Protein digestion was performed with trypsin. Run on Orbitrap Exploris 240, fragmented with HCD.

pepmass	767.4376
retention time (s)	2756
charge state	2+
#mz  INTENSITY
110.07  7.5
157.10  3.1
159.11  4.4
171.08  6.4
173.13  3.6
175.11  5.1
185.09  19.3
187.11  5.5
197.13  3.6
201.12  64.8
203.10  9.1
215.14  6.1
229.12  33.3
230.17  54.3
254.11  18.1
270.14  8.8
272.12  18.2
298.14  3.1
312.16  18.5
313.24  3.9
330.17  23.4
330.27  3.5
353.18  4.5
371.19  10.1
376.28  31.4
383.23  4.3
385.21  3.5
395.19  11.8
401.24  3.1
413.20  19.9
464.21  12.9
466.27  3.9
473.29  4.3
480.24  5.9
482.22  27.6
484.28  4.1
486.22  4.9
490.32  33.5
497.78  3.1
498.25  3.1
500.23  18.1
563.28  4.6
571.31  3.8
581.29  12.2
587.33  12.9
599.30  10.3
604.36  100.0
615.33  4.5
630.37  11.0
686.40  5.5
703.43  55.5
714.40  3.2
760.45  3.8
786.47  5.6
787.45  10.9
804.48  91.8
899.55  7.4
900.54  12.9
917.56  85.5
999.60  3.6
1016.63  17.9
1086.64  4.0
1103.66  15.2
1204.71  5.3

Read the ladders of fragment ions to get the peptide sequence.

The neutral mass is 1532.861 Da for the 2+ precursor at m/z 767.4376.

In the y series, reading runs from the C-terminus and begins at water plus a proton (19.018):
y1 376.28: +357.26 = K(+229.16)
y2 490.32: +114.04 = N
y3 604.36: +114.04 = N
y4 703.43: +99.07 = V
y5 804.48: +101.05 = T
y6 917.56: +113.08 = L/I
y7 1016.63: +99.07 = V
y8 1103.66: +87.03 = S
y9 1204.71: +101.05 = T
Subtract the last y ion from the whole peptide (MH+): 329.16 = a stretch that the mass alone does not identify

Beginning at a proton (1.007), read the b ions from the N-terminus:
b2 229.12: +228.11 = possibly D + L/I, or E + V, or M + P (order not shown)
b3 330.17: +101.05 = T

Reading, N- to C-terminus: [228.11]TTSVLTVNNK[+229.1629] (unresolved stretches are given as masses). Each L may be isoleucine.

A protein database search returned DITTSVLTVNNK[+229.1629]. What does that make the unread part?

The gap of 228.11 is DI, calculated 228.111.
Calculated mass 1532.861 Da; observed 1532.861 Da.

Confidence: 99%
Matched peaks:
internal SV-CO	159.11
internal TT-CO	175.11
internal TT-H2O	185.09
internal SV	187.11
internal IT-H2O	197.13
a2	201.12
internal TT	203.10
internal IT	215.14
b2	229.12
whole tag	230.17
b3-H2O	312.16
b3	330.17
y1	376.28
internal TSVL	401.24
b4-H2O	413.20
y2-NH3	473.29
y2	490.32
b5-H2O	500.23
y3-NH3	587.33
b6-H2O	599.30
y3	604.36
y4-NH3	686.40
y4	703.43
y5-H2O	786.47
y5-NH3	787.45
y5	804.48
y6-H2O	899.55
y6-NH3	900.54
y6	917.56
y7-NH3	999.60
y7	1016.63
y8-NH3	1086.64
y8	1103.66
y9	1204.71